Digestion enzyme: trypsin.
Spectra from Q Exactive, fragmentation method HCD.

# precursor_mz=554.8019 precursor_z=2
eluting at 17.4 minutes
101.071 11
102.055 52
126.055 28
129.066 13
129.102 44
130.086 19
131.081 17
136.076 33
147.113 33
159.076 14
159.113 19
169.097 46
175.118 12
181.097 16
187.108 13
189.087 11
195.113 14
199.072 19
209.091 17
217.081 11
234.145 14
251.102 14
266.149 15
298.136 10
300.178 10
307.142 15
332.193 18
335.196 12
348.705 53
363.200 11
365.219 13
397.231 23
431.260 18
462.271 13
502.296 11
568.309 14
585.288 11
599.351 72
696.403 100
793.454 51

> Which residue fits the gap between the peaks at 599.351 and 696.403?
A difference of 97.052 is observed; it matches proline (P), residue mass 97.053.

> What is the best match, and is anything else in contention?
VSEPPPAVGQK [99%]

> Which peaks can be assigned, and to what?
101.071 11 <imm Q>
102.055 52 <imm E>
126.055 28 <?>
129.066 13 <?>
129.102 44 <y1-H2O>
130.086 19 <y1-NH3>
131.081 17 <?>
136.076 33 <?>
147.113 33 <y1>
159.076 14 <?>
159.113 19 <a2>
169.097 46 <b2-H2O>
175.118 12 <?>
181.097 16 <?>
187.108 13 <b2>
189.087 11 <SE-CO internal>
195.113 14 <PP internal>
199.072 19 <SE-H2O internal>
209.091 17 <?>
217.081 11 <SE internal>
234.145 14 <?>
251.102 14 <?>
266.149 15 <PPA internal>
298.136 10 <b3-H2O>
300.178 10 <y6²⁺>
307.142 15 <?>
332.193 18 <y3>
335.196 12 <?>
348.705 53 <y7²⁺>
363.200 11 <PPPA internal>
365.219 13 <PPAV internal>
397.231 23 <y8²⁺>
431.260 18 <y4>
462.271 13 <PPPAV internal>
502.296 11 <y5>
568.309 14 <?>
585.288 11 <?>
599.351 72 <y6>
696.403 100 <y7>
793.454 51 <y8>

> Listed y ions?
y1, y3, y4, y5, y6, y7 and y8.